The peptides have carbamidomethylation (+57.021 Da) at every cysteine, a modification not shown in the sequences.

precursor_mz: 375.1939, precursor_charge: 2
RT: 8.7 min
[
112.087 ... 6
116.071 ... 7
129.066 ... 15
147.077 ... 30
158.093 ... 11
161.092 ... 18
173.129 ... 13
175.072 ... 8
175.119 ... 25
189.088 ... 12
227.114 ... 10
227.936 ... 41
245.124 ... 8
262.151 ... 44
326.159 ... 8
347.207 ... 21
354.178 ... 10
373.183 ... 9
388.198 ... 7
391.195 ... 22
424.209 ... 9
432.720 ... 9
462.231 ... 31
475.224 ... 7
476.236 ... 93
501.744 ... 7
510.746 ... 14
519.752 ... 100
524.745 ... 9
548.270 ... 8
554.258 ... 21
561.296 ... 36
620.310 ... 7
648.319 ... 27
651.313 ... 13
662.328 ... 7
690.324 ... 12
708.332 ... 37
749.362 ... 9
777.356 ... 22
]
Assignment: TSVDTAR [95%]
Observed mass: 748.373 Da
Labelled peaks:
- Imm-R-NH3, 112.09
- y1-NH3, 158.09
- a2, 161.09
- y1, 175.12
- b2, 189.09
- y3, 347.21
- y4, 462.23
- y5, 561.30
- y6, 648.32
Likely co-fragmented peptide: SSSRGPYESR (3+, m/z 375.85): b2 175.07, y2 262.15, y3 391.20, b5 475.22, y4 554.26, y5 651.31, y6 708.33

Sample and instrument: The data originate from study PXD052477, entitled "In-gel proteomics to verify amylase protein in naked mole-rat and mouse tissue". Organisms in this study: Mus musculus and Heterocephalus glaber. Sample conditions: extract: in-gel tryptic digest. Enzymatic digestion was performed using trypsin. Recorded with HCD fragmentation (instrument: Orbitrap Exploris 480).